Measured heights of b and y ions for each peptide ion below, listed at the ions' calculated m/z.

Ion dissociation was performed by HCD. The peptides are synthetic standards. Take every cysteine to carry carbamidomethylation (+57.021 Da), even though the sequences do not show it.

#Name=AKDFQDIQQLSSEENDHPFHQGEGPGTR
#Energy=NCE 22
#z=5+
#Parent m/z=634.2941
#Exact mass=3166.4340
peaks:
200.139 4 = b2
215.624 1 = y4^2+
295.650 1 = b5^2+
315.166 1 = b3
353.164 5 = b6^2+
401.196 2 = y8^2+
409.706 5 = b7^2+
430.241 1 = y4
440.546 1 = y12^3+
462.235 2 = b4
469.726 1 = y9^2+
473.735 11 = b8^2+
487.262 1 = y5
516.903 1 = y14^3+
537.764 17 = b9^2+
543.260 1 = y10^2+
559.917 2 = y15^3+
590.293 6 = b5
591.786 5 = y11^2+
594.306 9 = b10^2+
602.931 5 = y16^3+
616.305 1 = y6
631.942 25 = y17^3+
637.822 3 = b11^2+
660.316 3 = y12^2+
660.953 100 = y18^3+
662.633 1 = b17^3+
673.326 4 = y7
698.647 42 = y19^3+
705.320 19 = b6
717.829 1 = y13^2+
741.333 20 = y20^3+
774.851 2 = y14^2+
784.020 6 = y21^3+
801.385 2 = y8
818.404 14 = b7
839.372 2 = y15^2+
860.057 1 = y23^3+
903.893 1 = y16^2+
946.463 6 = b8
990.925 3 = y18^2+
1047.467 1 = y19^2+
1074.521 5 = b9

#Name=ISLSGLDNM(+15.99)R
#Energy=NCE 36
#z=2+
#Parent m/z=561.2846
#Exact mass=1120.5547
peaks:
175.119 20 = y1
201.123 86 = b2
322.154 3 = y2
332.658 4 = y5^2+
401.239 4 = b4
436.197 31 = y3
458.261 3 = b5
551.224 34 = y4
664.308 13 = y5
721.330 64 = y6
808.362 100 = y7
921.446 27 = y8
1008.478 41 = y9

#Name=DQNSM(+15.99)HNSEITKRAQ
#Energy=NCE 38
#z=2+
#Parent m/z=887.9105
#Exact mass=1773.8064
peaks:
244.093 100 = b2
358.136 27 = b3
374.215 25 = y3
445.168 22 = b4
502.310 17 = y4
592.313 24 = y10^2+
603.357 60 = y5
716.441 49 = y6
845.484 42 = y7
932.516 75 = y8
1046.559 91 = y9
1183.618 52 = y10

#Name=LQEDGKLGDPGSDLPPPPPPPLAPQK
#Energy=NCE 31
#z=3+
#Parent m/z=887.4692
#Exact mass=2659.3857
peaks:
147.113 11 = y1
242.150 15 = b2
371.193 6 = b3
372.224 18 = y3
424.255 14 = y8^2+
472.782 34 = y9^2+
521.308 61 = y10^2+
569.835 45 = y11^2+
618.361 100 = y12^2+
656.804 16 = b13^2+
750.451 14 = y7
784.420 9 = b7
841.441 7 = b8
847.504 41 = y8
944.556 57 = y9
956.468 33 = b9
1041.609 52 = y10
1138.662 37 = y11
1312.602 17 = b13
1425.686 34 = b14

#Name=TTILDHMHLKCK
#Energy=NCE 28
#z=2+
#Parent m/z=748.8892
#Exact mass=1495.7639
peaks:
147.113 29 = y1
203.103 31 = b2
307.143 100 = y2
316.187 32 = b3
435.238 53 = y3
477.244 31 = y7^2+
647.842 88 = y10^2+
675.836 60 = b11^2+
685.381 52 = y5
816.422 32 = y6
949.456 25 = b8
953.481 77 = y7
1062.540 42 = b9
1068.508 38 = y8
1181.592 25 = y9
1190.635 54 = b10

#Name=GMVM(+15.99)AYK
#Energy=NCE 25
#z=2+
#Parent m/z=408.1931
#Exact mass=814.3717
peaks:
147.113 9 = y1
189.069 29 = b2
288.138 5 = b3
310.176 9 = y2
314.162 24 = y5^2+
379.682 11 = y6^2+
381.213 14 = y3
435.173 1 = b4
506.210 2 = b5
528.249 36 = y4
627.317 100 = y5
669.273 1 = b6
758.358 1 = y6

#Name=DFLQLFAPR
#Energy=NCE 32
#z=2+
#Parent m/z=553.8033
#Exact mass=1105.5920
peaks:
175.119 7 = y1
245.642 2 = y4^2+
263.103 87 = b2
272.172 29 = y2
302.184 1 = y5^2+
343.209 39 = y3
366.214 2 = y6^2+
376.187 24 = b3
422.756 1 = y7^2+
490.277 86 = y4
504.245 9 = b4
603.361 100 = y5
617.329 5 = b5
731.420 93 = y6
764.398 1 = b6
835.435 1 = b7
844.504 41 = y7

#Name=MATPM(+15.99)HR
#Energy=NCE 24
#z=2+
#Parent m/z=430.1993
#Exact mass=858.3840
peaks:
175.119 18 = y1
203.085 49 = b2
278.637 48 = y4^2+
304.133 39 = b3
329.160 80 = y5^2+
556.266 100 = y4
657.314 62 = y5
728.351 34 = y6

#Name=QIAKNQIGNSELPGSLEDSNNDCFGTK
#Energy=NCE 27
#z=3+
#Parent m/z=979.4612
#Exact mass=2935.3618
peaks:
147.113 5 = y1
242.150 8 = b2
248.160 2 = y2
305.182 10 = y3
313.187 4 = b3
452.250 6 = y4
527.786 2 = b10^2+
555.325 3 = b5
592.307 15 = b11^2+
612.281 8 = y5
648.849 7 = b12^2+
683.383 3 = b6
727.308 4 = y6
796.468 6 = b7
820.846 100 = y15^2+
841.351 6 = y7
877.388 11 = y16^2+
947.979 6 = b18^2+
955.394 6 = y8
1042.426 15 = y9
1157.453 17 = y10
1183.607 8 = b11
1286.495 19 = y11
1296.691 18 = b12
1348.117 3 = y25^2+
1399.579 6 = y12
1486.611 3 = y13
1543.633 6 = y14
1640.686 33 = y15

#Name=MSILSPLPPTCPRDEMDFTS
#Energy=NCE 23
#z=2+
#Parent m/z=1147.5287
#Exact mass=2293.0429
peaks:
104.052 1 = M immonium
207.098 2 = y2
219.080 6 = b2
332.164 27 = b3
354.166 2 = y3
445.248 14 = b4
532.280 22 = b5
600.233 3 = y5
629.333 14 = b6
742.417 34 = b7
776.824 90 = y13^2+
833.366 2 = y14^2+
839.470 3 = b8
881.892 36 = y15^2+
913.436 1 = b16^2+
925.408 19 = y16^2+
970.949 3 = b17^2+
981.950 5 = y17^2+
1037.570 2 = b10
1038.492 2 = y18^2+
1044.484 10 = b18^2+
1082.008 2 = y19^2+
1095.007 9 = b19^2+
1097.457 10 = y9
1197.601 3 = b11
1257.487 4 = y10
1358.535 2 = y11
1455.588 10 = y12
1552.641 100 = y13
1565.781 1 = b14
1665.725 4 = y14
1694.824 1 = b15
1762.777 44 = y15
1825.865 1 = b16
1849.810 12 = y16
1962.894 1 = y17

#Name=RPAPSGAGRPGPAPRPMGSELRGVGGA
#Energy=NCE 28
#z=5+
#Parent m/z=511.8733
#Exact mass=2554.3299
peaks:
147.076 15 = y2
204.098 5 = y3
211.629 3 = b4^2+
254.161 51 = b2
325.198 100 = b3
425.736 3 = b9^2+
475.932 3 = b15^3+
502.773 13 = b11^2+
508.283 51 = b16^3+
509.283 7 = b5
516.289 3 = y6
566.305 9 = b6
569.298 3 = y18^3+
629.373 9 = y7
635.344 5 = b14^2+
640.339 37 = y20^3+
642.995 2 = b20^3+
643.835 2 = y13^2+
664.018 34 = y21^3+
683.025 98 = y22^3+
692.362 21 = y14^2+
712.036 82 = y23^3+
727.880 3 = y15^2+
744.387 6 = y24^3+
853.444 9 = y18^2+

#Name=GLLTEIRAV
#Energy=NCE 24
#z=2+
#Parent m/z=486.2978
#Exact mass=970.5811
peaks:
118.086 15 = y1
171.113 32 = b2
189.123 6 = y2
284.197 20 = b3
385.245 14 = b4
392.240 13 = b7^2+
401.245 29 = y7^2+
458.309 28 = y4
587.351 32 = y5
688.399 100 = y6
783.472 8 = b7
801.483 38 = y7

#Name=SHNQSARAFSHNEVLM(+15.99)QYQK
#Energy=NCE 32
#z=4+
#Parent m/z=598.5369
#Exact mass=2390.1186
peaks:
147.113 40 = y1
225.098 100 = b2
261.128 11 = b7^3+
275.171 14 = y2
339.141 6 = b3
408.527 17 = b11^3+
438.235 16 = y3
446.541 57 = b12^3+
489.556 86 = b13^3+
500.241 24 = b9^2+
522.578 20 = b14^3+
543.757 42 = b10^2+
560.273 7 = b15^3+
566.293 21 = y4
612.287 20 = b11^2+
669.308 17 = b12^2+
713.329 18 = y5
733.830 33 = b13^2+
783.364 26 = b14^2+
826.413 30 = y6
925.481 15 = y7
999.476 12 = b9
1054.524 10 = y8
1086.508 13 = b10